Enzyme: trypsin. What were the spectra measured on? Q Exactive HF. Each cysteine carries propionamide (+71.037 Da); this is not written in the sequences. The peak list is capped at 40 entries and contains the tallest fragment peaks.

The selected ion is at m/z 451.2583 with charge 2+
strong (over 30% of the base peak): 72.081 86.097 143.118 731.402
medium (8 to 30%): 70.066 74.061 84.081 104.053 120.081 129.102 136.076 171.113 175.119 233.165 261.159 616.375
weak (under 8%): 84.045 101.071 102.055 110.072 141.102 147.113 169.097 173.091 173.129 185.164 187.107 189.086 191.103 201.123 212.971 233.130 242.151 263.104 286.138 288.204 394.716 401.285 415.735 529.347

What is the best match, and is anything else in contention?
1) AVDSQILR | 99%

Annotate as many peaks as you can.
175.119 y1+ | 288.204 y2+ | 401.285 y3+ | 529.347 y4+ | 616.375 y5+ | 731.402 y6+ | 415.735 y7++ | 171.113 b2+ | 286.138 b3+ | 143.118 a2+ | 242.151 internal QI | 72.081 imm(V) | 84.045 imm(Q-NH3) | 86.097 imm(L/I) | 101.071 imm(Q)